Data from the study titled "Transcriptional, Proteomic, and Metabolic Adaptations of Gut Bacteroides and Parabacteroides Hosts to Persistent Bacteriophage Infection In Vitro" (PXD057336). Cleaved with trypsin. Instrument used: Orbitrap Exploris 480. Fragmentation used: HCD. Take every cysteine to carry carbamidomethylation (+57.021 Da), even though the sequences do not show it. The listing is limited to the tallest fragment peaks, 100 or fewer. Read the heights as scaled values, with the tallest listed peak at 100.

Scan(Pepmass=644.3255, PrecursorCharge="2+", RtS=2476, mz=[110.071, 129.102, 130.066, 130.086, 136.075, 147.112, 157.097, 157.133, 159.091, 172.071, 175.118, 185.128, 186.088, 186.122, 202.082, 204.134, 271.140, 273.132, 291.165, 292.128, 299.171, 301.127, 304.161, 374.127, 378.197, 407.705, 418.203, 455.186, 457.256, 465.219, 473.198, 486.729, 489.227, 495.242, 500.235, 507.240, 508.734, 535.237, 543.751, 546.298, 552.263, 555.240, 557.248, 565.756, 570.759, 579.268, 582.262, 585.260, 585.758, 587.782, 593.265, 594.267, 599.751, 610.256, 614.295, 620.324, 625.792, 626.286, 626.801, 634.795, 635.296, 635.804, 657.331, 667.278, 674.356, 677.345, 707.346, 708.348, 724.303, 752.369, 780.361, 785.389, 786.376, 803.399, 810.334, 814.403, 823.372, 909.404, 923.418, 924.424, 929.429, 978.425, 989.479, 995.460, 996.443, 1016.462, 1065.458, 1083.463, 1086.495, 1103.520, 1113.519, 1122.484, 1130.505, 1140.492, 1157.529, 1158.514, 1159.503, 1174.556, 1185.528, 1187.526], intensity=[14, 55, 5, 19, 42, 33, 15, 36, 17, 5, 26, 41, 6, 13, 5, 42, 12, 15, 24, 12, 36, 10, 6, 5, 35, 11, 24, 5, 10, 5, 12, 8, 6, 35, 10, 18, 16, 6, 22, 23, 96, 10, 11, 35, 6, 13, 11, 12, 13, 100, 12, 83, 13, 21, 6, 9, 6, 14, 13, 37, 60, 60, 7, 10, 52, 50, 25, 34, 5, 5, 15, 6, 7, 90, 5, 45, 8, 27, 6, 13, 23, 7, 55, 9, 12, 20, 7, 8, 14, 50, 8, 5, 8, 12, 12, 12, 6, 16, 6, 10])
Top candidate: IANWEQKNER
Match confidence: 99%
PTMs: none | Molecular formula: C55H86N18O18 | Stretches of unproven order: none
Fragment assignments: y9^2+ = 587.78 | y8^2+ = 552.26 | y6 = 803.40 | y7 = 989.48 | y5 = 674.36 | y8 = 1103.52 | b2 = 185.13 | b3 = 299.17 | a2 = 157.13 | y7^2+ = 495.24 | y1 = 175.12 | y3 = 418.20 | y4 = 546.30 | y8-NH3^2+ = 543.75 | immonium W = 159.09 | y9 = 1174.56 | internal NW-CO = 273.13 | y8-NH3 = 1086.50 | y9-NH3^2+ = 579.27 | y9-NH3 = 1157.53 | internal NW = 301.13 | y7-NH3^2+ = 486.73 | b9 = 1113.52 | y6-NH3 = 786.38 | y5-NH3 = 657.33 | y2 = 304.16 | y6-H2O = 785.39 | internal AN = 186.09 | b5 = 614.30